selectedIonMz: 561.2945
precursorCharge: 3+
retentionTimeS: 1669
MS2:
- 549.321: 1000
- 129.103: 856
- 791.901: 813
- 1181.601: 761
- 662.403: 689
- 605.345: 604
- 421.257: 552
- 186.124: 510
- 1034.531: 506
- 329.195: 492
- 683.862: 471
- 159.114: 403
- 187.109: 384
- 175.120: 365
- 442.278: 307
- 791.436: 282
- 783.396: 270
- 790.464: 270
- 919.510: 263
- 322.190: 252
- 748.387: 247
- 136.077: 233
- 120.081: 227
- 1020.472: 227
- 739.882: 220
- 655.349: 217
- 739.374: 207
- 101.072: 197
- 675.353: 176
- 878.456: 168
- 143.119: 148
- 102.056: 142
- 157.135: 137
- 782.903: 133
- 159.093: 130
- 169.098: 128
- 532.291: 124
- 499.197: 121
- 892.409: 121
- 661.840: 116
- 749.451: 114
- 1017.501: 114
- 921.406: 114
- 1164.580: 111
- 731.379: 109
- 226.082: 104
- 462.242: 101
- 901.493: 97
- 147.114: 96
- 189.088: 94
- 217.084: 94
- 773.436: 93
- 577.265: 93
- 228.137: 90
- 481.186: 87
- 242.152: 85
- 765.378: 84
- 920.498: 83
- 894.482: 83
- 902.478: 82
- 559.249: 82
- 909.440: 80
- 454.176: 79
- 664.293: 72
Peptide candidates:
1) VSEGKFDEQLQVFR | 99%
Calculated mass: 1680.8471 Da
Precursor error: +8.6 ppm
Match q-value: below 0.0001
Residues whose order the peaks leave open: none
Peaks accounted for: y1 175.120, y2 322.190, y3 421.257, y4 549.321, y5 662.403, y6 790.464, y7 919.510, y8 1034.531, y9 1181.601, y10^2 655.349, y11^2 683.862, y12^2 748.387, y13^2 791.901, b2 187.109, b8 892.409, b9 1020.472, y4-NH3 532.291, y6-NH3 773.436, y7-H2O 901.493, y7-NH3 902.478, y8-NH3 1017.501, y9-NH3 1164.580, y11-NH3^2 675.353, y12-H2O^2 739.374, y13-H2O^2 782.903, b2-H2O 169.098, a2 159.114, int(GK) 186.124, int(SE-CO) 189.088, int(SE) 217.084, int(QV) 228.137, int(QL) 242.152, imm. Q 101.072, imm. E 102.056, imm. F 120.081, y12-H2O^2 isotope 739.882
Looks chimeric with: ENSWYLPGR (2+, m/z 561.27): y3 329.195, y4 442.278, y5 605.345, y7 878.456

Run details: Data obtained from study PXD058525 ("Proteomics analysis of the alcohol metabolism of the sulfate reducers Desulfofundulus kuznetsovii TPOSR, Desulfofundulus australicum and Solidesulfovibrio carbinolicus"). Recorded for this sample: material: cells; genotype: wild type; treatment: electron donor: methanol; dose: 20 mM; medium: sulfate basal medium with cobalt and vitamin B12; time: mid-exponential phase. Digest: trypsin. Note that the data were acquired on Orbitrap Exploris 480 with HCD fragmentation.